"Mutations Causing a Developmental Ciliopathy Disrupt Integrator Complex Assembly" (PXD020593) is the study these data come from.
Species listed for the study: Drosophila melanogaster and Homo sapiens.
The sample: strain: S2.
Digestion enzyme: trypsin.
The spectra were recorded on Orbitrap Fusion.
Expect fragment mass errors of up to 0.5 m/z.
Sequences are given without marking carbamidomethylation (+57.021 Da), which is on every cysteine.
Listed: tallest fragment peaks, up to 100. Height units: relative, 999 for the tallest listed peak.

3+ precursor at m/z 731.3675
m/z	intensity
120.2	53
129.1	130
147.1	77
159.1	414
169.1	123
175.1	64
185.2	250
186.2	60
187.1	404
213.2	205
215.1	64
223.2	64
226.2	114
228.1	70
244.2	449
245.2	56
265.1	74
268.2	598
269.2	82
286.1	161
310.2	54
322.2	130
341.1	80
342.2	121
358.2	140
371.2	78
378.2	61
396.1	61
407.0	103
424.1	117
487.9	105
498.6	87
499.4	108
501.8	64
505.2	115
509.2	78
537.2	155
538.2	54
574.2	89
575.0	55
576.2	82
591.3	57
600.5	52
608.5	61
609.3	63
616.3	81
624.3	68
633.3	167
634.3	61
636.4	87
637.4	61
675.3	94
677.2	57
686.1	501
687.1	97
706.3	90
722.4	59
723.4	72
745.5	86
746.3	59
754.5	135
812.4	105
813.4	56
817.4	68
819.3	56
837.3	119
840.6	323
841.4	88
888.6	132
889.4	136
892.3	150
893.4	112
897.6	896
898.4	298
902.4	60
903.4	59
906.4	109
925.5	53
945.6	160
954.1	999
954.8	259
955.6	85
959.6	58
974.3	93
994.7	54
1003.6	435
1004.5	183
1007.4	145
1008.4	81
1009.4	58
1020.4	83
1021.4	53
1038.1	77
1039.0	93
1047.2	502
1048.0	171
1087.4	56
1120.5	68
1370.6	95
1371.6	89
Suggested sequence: VSVLNGDHPGPVQCVQFNPK (secure, 99%)
Elemental formula: C96H150N28O29S
Share of listed intensity explained: 57%
Bond coverage: 16 of 19
Protein's organism: Drosophila melanogaster
Stretches of unproven order: P9-P11, C14-V15
Peak labels: 120.2 -> imm(F), 129.1 -> y1-H2O, 147.1 -> y1, 159.1 -> a2, 169.1 -> b2-H2O, 187.1 -> b2, 226.2 -> y2-H2O, 244.2 -> y2, 268.2 -> b3-H2O, 286.1 -> b3, 341.1 -> y3-NH3, 358.2 -> y3, 371.2 -> a4, 505.2 -> y4, 537.2 -> b11++, 616.3 -> y5-NH3, 633.3 -> y5, 634.3 -> y5 M+1, 636.4 -> y17+++, 686.1 -> y12++, 754.5 -> y13++, 812.4 -> y14++, 840.6 -> y15++, 888.6 -> y16-H2O++, 892.3 -> y7, 897.6 -> y16++, 902.4 -> b9-NH3, 954.1 -> y17++, 1003.6 -> y18++, 1020.4 -> y8, 1021.4 -> y8 M+1, 1038.1 -> y19-H2O++, 1047.2 -> y19++, 1370.6 -> y12, 1371.6 -> y12 M+1